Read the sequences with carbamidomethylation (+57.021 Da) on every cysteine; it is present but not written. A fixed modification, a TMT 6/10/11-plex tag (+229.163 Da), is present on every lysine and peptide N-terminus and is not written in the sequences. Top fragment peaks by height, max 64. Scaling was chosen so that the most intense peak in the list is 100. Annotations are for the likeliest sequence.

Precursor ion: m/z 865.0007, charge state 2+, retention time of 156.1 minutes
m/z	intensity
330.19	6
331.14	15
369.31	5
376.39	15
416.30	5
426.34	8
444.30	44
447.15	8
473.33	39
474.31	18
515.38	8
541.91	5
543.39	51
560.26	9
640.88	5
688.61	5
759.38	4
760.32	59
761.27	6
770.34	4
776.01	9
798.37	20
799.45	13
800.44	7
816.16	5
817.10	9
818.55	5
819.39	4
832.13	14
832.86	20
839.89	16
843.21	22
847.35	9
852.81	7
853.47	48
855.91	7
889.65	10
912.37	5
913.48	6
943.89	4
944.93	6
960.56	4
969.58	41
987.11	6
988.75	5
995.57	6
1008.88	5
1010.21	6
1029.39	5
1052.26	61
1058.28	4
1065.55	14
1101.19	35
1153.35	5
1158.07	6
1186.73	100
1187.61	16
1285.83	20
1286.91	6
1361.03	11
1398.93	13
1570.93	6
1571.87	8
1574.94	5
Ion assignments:
369.31 y3
760.32 y6
1186.73 y10
1285.83 y11
1398.93 y12
331.14 b1
444.30 b2
543.39 b3
969.58 b7
1361.03 b10
426.34 b2-H2O
416.30 a2
515.38 a3
761.27 y6 iso1
1187.61 y10 iso1
1286.91 y11 iso1
Possible sequences: {"TLVPTLDLFMPPR": 0.98}
Chemical formula: C78[13C]4H134N17[15N]O20S; Error: +1.2 ppm; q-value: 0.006; Protein: Uncharacterized protein (PAPYR_4777, A0ABQ8UPI6)

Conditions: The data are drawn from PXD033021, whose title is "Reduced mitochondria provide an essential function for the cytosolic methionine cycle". Sampled organism(s): Paratrimastix pyriformis. Sample details: material: cells; tmt channels: differential centrifugation subcellular fractions (LOPIT). Protease: trypsin. Tandem mass spectra were obtained on Orbitrap Fusion by means of CID fragmentation. Fragment m/z values are accurate only to about 0.5.